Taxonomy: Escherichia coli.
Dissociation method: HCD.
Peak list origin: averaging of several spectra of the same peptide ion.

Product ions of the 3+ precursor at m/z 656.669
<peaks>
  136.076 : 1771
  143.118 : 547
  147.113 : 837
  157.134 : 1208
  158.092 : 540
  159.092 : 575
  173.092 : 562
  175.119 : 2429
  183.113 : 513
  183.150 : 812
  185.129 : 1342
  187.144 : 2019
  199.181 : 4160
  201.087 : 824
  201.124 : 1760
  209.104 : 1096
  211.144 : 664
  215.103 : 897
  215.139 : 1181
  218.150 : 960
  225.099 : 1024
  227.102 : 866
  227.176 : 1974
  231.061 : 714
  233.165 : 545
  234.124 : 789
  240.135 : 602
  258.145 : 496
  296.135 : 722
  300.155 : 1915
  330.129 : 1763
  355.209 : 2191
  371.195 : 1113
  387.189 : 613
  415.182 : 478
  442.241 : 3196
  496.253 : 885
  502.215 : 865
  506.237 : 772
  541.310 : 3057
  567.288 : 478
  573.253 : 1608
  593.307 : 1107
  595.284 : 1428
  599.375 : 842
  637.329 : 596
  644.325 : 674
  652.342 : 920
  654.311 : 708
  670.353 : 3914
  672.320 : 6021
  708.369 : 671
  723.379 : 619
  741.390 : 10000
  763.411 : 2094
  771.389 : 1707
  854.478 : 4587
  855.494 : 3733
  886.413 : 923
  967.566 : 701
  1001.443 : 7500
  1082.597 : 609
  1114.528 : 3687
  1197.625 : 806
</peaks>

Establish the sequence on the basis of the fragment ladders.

The precursor appears at m/z 656.669 with charge 3+; its neutral mass is 1966.985 Da.

y series, reading in from the C-terminus, initial value water plus a proton (19.018):
y1 147.113: +128.095 = K
y2 218.150: +71.037 = A
y3 355.209: +137.059 = H
y4 442.241: +87.032 = S
y5 541.310: +99.069 = V
y6 670.353: +129.043 = E
y7 741.390: +71.037 = A
y8 854.478: +113.088 = L/I
y9 967.566: +113.088 = L/I
Last y ion to whole peptide (MH+): 1000.43 = an unassigned stretch

b series read N-terminus first; origin at a proton (1.007):
b2 258.145: +257.138 = possibly E + K, or R + T
b3 387.189: +129.044 = E
b4 502.215: +115.026 = D
b5 573.253: +71.038 = A
b6 672.320: +99.067 = V
b7 771.389: +99.069 = V
b8 886.413: +115.024 = D
b9 1001.443: +115.030 = D
b10 1114.528: +113.085 = L/I

Combined: [257.138]EDAVVDDLLAEVSHAK. These steps give only the mass of each gap. Leu and Ile weigh the same, so both are written L.

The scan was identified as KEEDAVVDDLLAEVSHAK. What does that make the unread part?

KE weighs 257.138, for the gap of 257.138.
Calculated mass 1966.985 Da; observed 1966.985 Da.

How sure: confident
Assigned peaks:
ion	m/z
y7	741.390
b9	1001.443
b6	672.320
y8	854.478
int LL-28	199.181
y6	670.353
y8 M+1	855.494
b10	1114.528
y4	442.241
y5	541.310
y3	355.209
int LL	227.176
int AEV	300.155
int VDD	330.129
y2-17	201.124
b7	771.389
b5	573.253
int LA	185.129
int LA-28	157.134
y7^2	371.195
int HA	209.104
int SH	225.099
y2	218.150
b8	886.413
y6-18	652.342
int VD	215.103
b4	502.215
y1	147.113
int AE	201.087
int SHA	296.135
int DD	231.061
b6-18	654.311
y9	967.566
a6	644.325
y7-18	723.379
b3	387.189
b2-18	240.135
int AE-28	173.092
b2	258.145
int EDAV	415.182